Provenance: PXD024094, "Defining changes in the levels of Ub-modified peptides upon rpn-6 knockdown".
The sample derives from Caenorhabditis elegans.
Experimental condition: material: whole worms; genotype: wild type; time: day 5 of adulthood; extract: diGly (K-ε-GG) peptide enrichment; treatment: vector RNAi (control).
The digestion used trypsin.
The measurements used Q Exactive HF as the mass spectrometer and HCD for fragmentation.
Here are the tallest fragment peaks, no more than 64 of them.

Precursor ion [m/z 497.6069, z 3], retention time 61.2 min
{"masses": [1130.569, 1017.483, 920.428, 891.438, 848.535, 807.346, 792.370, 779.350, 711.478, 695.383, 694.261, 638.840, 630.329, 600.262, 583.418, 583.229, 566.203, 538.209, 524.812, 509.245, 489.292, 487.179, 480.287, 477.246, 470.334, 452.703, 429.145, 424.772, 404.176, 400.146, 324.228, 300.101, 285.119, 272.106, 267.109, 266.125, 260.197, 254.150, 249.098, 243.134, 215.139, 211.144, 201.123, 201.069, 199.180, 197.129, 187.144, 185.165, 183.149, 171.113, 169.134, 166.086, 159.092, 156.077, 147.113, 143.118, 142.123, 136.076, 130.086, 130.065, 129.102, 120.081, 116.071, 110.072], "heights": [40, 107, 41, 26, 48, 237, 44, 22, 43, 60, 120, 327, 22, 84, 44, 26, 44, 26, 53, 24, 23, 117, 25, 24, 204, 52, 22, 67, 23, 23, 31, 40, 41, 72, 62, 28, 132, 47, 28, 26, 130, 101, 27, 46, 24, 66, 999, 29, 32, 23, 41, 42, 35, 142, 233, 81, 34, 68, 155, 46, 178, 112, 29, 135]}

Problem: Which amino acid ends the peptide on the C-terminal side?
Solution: Lysine, i.e. K.

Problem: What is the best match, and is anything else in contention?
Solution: TLC[Nethylmaleimide]AEHQIPLIK (prob. 0.99)

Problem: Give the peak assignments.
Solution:
147.113  y1
260.197  y2
187.144  y3^2
470.334  y4
583.418  y5
711.478  y6
848.535  y7
424.772  y7^2
489.292  y8^2
524.812  y9^2
638.840  y10^2
695.383  y11^2
215.139  b2
129.102  y1-H2O
130.086  y1-NH3
480.287  y8-H2O^2
630.329  y10-NH3^2
197.129  b2-H2O
183.149  int(IP-CO)
211.144  int(IP)
249.098  int(EH-H2O)
266.125  int(HQ)
267.109  int(EH)
272.106  int(C[Nethylmaleimide]A-CO)
300.101  int(C[Nethylmaleimide]A)
324.228  int(IPL)
429.145  int(C[Nethylmaleimide]AE)
566.203  int(C[Nethylmaleimide]AEH)
110.072  imm H